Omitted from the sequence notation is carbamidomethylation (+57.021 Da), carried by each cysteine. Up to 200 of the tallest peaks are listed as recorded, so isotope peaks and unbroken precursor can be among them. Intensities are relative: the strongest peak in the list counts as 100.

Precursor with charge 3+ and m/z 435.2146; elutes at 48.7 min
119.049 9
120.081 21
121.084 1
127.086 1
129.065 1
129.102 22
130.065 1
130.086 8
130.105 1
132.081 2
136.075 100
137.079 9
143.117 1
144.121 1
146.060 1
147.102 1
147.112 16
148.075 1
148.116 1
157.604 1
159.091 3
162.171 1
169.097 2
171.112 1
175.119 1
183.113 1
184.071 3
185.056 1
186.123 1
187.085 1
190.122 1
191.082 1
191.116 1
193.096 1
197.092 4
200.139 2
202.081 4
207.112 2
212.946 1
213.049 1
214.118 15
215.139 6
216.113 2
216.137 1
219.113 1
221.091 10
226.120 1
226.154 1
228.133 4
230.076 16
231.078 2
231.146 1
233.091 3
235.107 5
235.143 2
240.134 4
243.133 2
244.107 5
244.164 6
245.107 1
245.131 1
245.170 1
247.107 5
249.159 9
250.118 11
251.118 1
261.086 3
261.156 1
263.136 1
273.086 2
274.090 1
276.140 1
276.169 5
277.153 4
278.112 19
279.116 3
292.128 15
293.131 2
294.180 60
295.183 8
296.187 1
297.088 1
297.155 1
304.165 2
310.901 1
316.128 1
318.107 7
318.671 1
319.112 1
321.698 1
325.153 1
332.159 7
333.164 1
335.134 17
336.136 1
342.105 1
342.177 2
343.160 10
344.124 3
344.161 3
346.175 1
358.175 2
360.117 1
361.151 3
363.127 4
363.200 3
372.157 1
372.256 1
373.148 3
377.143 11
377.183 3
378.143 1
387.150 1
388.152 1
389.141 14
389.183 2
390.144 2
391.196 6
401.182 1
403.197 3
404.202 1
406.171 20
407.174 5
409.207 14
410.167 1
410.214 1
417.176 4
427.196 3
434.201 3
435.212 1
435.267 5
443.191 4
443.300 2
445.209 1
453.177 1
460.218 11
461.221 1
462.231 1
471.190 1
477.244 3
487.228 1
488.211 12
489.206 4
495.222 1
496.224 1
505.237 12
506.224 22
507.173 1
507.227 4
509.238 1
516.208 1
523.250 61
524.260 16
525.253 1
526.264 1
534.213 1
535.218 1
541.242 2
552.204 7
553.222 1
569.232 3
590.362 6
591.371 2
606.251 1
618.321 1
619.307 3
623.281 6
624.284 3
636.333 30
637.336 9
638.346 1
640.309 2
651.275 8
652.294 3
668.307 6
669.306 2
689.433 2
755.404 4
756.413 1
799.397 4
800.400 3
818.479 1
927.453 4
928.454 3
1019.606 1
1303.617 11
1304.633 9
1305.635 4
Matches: {"VNYGAYINDFK": "very high, 99%"}
Mods: none; Elemental formula: C61H86N14O18; Calculated mass: 1302.6245 Da; Cleavages seen: 8 of 10; Protein's organism: Homo sapiens
Peak identities:
mz,ion
147.112,y1
294.180,y2
409.207,y3
523.250,y4
636.333,y5
318.671,y5²⁺
799.397,y6
927.453,y8
214.118,b2
377.183,b3
505.237,b5
668.307,b6
129.102,y1-H2O
130.086,y1-NH3
276.169,y2-H2O
277.153,y2-NH3
391.196,y3-H2O
506.224,y4-NH3
618.321,y5-H2O
619.307,y5-NH3
197.092,b2-NH3
417.176,b4-NH3
487.228,b5-H2O
488.211,b5-NH3
651.275,b6-NH3
186.123,a2
477.244,a5
640.309,a6
435.212,p³⁺
129.065,internal GA
193.096,internal YG-CO
200.139,internal IN-CO
202.081,internal ND-CO
207.112,internal AY-CO
221.091,internal YG
228.133,internal IN
230.076,internal ND
235.107,internal AY
250.118,internal NY-CO
278.112,internal NY
292.128,internal YGA
335.134,internal NYG
343.160,internal IND
377.143,internal NDF
406.171,internal NYGA
462.231,internal AYIN
120.081,F immonium
136.075,Y immonium
121.084,F immonium isotope
130.105,y1-H2O isotope
137.079,Y immonium isotope
148.116,y1 isotope
231.078,internal ND isotope
251.118,internal NY-CO isotope
279.116,internal NY isotope
293.131,internal YGA isotope
295.183,y2 isotope
296.187,y2 2nd isotope
336.136,internal NYG isotope
344.161,internal IND isotope
378.143,internal NDF isotope
407.174,internal NYGA isotope
410.214,y3 isotope
507.227,y4-NH3 isotope
637.336,y5 isotope
669.306,b6 isotope
800.400,y6 isotope
928.454,y8 isotope

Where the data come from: Taxonomy: Homo sapiens. The protein sample was treated with trypsin for digestion. MS2 fragmentation method: HCD.